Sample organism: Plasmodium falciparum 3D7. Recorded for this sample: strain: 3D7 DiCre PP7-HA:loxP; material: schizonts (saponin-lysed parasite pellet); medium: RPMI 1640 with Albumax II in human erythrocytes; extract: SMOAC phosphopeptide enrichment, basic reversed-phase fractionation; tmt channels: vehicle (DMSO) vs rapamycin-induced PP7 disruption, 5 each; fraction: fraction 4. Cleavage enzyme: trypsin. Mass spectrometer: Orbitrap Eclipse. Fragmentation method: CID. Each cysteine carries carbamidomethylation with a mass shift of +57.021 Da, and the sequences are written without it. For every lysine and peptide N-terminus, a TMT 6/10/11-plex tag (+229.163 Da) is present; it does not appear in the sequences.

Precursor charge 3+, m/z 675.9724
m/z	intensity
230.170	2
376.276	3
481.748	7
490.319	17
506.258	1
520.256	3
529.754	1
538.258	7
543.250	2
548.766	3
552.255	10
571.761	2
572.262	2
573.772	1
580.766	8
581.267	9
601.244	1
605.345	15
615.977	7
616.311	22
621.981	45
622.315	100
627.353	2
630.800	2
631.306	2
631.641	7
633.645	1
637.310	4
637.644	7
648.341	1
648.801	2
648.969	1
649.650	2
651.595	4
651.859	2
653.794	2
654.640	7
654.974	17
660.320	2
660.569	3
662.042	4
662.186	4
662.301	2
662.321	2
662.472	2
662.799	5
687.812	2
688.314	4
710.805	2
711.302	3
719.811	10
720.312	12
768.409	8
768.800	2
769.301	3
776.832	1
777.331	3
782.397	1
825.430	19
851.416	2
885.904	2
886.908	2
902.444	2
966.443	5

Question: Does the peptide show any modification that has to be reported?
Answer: Yes. The peptide carries the following: oxidation on M3 and phosphorylation on S5.

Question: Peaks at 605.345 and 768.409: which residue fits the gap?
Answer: Taking the difference yields 163.064, in agreement with tyrosine (Y), residue mass 163.063.

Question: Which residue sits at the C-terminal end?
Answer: Lysine, K.

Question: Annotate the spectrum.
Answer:
y1	376.276
y2	490.319
y3	605.345
y4	768.409
y5	825.430
y6²⁺	481.748
b4	782.397
b7²⁺	601.244
b10²⁺	768.800
y8-H3PO4²⁺	573.772
b5-H3PO4	851.416
b6-H3PO4	966.443
b7-H3PO4²⁺	552.255
b8-H3PO4²⁺	580.766
b9-H3PO4²⁺	662.301
b10-H3PO4²⁺	719.811
b11-H3PO4²⁺	776.832
p-CH4SO³⁺	654.640
whole tag	230.170
b8-H3PO4²⁺ M+1	581.267
b10-H3PO4²⁺ M+1	720.312
b10²⁺ M+1	769.301

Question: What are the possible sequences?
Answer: IYM[+15.9949]ES[+79.9663]DHGYDNK, probability 0.99

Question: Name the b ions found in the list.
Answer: b4, b7 and b10.